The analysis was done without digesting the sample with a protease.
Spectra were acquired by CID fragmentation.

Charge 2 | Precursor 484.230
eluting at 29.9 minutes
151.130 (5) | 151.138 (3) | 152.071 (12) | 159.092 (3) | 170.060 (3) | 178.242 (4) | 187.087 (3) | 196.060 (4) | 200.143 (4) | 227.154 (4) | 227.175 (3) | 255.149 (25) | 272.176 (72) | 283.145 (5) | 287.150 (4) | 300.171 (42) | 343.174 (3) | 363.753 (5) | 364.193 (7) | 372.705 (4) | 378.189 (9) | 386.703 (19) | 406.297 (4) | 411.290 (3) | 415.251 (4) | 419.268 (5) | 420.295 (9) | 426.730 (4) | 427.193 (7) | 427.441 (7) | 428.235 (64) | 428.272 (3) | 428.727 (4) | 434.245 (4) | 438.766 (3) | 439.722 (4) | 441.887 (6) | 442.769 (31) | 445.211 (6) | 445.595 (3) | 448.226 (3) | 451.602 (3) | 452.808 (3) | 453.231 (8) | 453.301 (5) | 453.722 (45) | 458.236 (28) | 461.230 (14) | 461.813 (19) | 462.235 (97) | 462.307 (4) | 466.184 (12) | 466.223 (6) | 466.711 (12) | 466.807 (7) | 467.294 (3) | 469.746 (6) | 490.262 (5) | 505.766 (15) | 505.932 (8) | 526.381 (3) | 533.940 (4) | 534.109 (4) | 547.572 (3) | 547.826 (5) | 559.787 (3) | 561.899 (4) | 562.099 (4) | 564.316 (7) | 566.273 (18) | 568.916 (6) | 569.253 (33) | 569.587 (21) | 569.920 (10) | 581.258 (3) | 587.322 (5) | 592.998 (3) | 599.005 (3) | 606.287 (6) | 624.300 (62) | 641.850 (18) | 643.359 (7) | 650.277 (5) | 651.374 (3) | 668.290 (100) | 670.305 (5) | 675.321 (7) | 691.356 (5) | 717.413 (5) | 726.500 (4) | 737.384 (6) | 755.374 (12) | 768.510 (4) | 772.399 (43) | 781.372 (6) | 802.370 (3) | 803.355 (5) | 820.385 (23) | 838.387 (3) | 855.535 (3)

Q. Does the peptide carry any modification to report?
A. No reportable modification.

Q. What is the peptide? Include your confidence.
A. WLSDGSGVF, 99%

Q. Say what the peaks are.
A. {"y7": 668.29, "a2": 272.18, "b2": 300.17, "y8": 781.37, "y5": 466.22, "y7-H2O": 650.28, "b8": 802.37, "y6": 581.26, "W immonium": 159.09, "y5-H2O": 448.23}

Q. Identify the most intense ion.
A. The signal at m/z 668.290 corresponds to y7, namely the last 7 residues (SDGSGVF), charge 1+.

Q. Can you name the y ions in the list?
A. y5, y6, y7 and y8.